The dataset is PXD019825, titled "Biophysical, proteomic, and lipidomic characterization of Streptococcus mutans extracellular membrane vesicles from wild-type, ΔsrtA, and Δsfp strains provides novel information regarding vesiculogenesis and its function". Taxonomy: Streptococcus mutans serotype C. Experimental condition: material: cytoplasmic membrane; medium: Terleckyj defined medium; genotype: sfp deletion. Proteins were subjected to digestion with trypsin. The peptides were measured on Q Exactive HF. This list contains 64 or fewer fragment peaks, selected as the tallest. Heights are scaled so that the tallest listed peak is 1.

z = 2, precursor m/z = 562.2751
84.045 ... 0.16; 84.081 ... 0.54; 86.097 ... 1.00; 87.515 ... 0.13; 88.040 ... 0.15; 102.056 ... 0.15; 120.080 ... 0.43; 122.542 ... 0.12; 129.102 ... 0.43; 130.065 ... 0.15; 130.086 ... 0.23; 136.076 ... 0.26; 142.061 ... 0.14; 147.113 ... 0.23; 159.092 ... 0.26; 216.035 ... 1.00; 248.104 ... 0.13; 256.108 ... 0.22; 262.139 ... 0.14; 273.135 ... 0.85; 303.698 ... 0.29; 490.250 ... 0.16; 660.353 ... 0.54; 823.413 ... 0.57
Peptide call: NWYGIDLDK (near certain, 99%)
PTMs: none
Elemental formula: C52H74N12O16
Monoisotopic mass: 1122.5346 Da
Intensity explained: 65%
Cleavages seen: 5 of 8
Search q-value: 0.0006
Taxon: Streptococcus mutans
Neutral mass: 1122.536 Da
Order not shown by the fragments: N1-W2, G4-I5, D6-L7
Labelled peaks:
84.045 ... 0.16 n/a; 84.081 ... 0.54 imm(K-NH3); 86.097 ... 1.00 imm(L/I); 87.515 ... 0.13 n/a; 88.040 ... 0.15 imm(D); 102.056 ... 0.15 n/a; 120.080 ... 0.43 n/a; 122.542 ... 0.12 n/a; 129.102 ... 0.43 y1-H2O; 130.065 ... 0.15 n/a; 130.086 ... 0.23 y1-NH3; 136.076 ... 0.26 imm(Y); 142.061 ... 0.14 n/a; 147.113 ... 0.23 y1; 159.092 ... 0.26 imm(W); 216.035 ... 1.00 n/a; 248.104 ... 0.13 n/a; 256.108 ... 0.22 n/a; 262.139 ... 0.14 y2; 273.135 ... 0.85 a2; 303.698 ... 0.29 n/a; 490.250 ... 0.16 y4; 660.353 ... 0.54 y6; 823.413 ... 0.57 y7